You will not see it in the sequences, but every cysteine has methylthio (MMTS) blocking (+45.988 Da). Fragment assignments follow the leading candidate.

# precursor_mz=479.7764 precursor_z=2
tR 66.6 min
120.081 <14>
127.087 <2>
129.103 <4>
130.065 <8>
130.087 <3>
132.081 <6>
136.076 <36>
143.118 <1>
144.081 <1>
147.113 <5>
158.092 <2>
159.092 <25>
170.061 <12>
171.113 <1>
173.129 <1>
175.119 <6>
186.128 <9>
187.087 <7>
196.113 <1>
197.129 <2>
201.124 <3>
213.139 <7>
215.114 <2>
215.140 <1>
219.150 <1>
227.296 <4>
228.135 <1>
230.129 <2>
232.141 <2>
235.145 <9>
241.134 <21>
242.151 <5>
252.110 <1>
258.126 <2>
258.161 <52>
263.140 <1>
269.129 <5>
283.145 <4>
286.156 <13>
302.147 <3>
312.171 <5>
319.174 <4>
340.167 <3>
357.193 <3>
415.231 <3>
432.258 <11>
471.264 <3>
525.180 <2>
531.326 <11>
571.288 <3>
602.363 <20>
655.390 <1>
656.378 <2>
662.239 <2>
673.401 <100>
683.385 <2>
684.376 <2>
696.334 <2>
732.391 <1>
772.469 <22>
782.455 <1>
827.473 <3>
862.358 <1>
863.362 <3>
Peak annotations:
175.119 → y1 +R
232.141 → y2 +G
319.174 → y3 +S
432.258 → y4 +L
531.326 → y5 +V
602.363 → y6 +A
673.401 → y7 +A
772.469 → y8 +V
286.156 → b2 +WV
357.193 → b3 +A
158.092 → y1-NH3
215.114 → y2-NH3
302.147 → y3-NH3
415.231 → y4-NH3
655.390 → y7-H2O
656.378 → y7-NH3
258.161 → a2
471.264 → parent-NH3++
143.118 → int(VA-CO)
171.113 → int(VA)
173.129 → int(LS-CO)
201.124 → int(LS)
242.151 → int(VAA)
159.092 → Imm-W
Interpretation: WVAAVLSGR (0.99)
PTMs: none
Molecular formula: C44H71N13O11
Mass error: -1.4 ppm
Explained intensity: 59%
Neutral mass: 957.538 Da

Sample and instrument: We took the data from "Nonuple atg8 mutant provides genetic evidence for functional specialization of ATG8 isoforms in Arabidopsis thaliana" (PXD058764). Sample organism: Arabidopsis thaliana. Recorded for this sample: strain: Col-0; material: seedlings, 7-day-old; extract: streptavidin pull-down of biotinylated proteins, on-bead trypsin digest. Protease: trypsin. The instrument was Orbitrap Exploris 480, and the fragmentation method was HCD.